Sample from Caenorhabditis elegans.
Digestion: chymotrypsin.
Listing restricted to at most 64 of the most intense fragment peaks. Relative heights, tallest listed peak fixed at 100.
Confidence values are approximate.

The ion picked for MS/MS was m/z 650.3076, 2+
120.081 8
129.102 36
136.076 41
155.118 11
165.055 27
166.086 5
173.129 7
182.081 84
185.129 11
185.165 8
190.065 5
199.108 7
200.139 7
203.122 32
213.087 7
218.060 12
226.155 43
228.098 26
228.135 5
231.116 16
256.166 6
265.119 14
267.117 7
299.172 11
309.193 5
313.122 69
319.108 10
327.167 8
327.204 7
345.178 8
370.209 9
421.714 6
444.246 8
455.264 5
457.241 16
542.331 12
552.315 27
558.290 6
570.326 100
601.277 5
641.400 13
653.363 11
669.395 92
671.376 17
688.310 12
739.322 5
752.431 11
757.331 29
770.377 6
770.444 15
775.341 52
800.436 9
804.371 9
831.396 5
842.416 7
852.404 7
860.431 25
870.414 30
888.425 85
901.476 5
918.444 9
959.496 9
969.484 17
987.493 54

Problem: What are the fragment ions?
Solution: 182.081 (y1), 313.122 (y2), 218.060 (b2), 319.108 (b3), 601.277 (b6), 688.310 (b7), 775.341 (b8), 888.425 (b9), 987.493 (b10), 757.331 (b8-H2O), 870.414 (b9-H2O), 969.484 (b10-H2O), 190.065 (a2), 860.431 (a9), 959.496 (a10), 309.193 (internal TPK-H2O), 327.204 (internal TPK), 345.178 (internal GSSI), 370.209 (internal PKGS), 457.241 (internal PKGSS), 570.326 (internal PKGSSI), 136.076 (immonium Y)

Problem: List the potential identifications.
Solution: GC(+57.02)TPKGSSIVMY (confidence 0.99)